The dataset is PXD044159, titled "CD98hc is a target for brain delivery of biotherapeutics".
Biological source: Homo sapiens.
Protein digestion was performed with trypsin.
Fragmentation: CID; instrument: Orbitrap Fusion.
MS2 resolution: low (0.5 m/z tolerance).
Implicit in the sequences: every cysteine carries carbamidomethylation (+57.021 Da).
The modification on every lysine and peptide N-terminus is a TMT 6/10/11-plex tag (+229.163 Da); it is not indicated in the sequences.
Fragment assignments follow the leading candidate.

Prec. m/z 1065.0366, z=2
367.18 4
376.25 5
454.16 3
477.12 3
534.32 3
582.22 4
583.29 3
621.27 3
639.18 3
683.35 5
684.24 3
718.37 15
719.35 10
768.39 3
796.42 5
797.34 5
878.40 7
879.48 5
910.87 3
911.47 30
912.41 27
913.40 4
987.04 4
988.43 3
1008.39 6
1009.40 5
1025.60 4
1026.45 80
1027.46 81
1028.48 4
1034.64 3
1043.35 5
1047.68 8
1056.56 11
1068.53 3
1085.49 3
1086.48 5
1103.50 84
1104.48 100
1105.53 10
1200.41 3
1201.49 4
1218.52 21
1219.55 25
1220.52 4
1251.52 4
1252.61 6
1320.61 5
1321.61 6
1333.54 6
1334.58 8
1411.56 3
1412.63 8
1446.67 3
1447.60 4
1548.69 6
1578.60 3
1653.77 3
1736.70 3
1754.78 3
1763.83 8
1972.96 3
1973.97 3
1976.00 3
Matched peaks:
376.25: y1 +K
534.32: y3 +GT
621.27: y4 +S
718.37: y5 +P
878.40: y6 +C
1103.50: y8 +PQ
1218.52: y9 +D
1333.54: y10 +D
1446.67: y11 +I
367.18: b1 +H
454.16: b2 +S
582.22: b3 +Q
683.35: b4 +T
796.42: b5 +I
911.47: b6 +D
1026.45: b7 +D
1251.52: b9 +PQ
1411.56: b10 +C
988.43: y7-H2O
1085.49: y8-H2O
1086.48: y8-NH3
1201.49: y9-NH3
1008.39: b7-H2O
1578.60: b12-NH3
1736.70: b14-NH3
768.39: a5
684.24: b4 13C
Best match: HSQTIDDPQCPSGTK, 99%
Calculated mass: 2128.0625 Da
Backbone bonds with an ion: 12 of 14
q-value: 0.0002
Species: Homo sapiens
Neutral mass: 2128.059 Da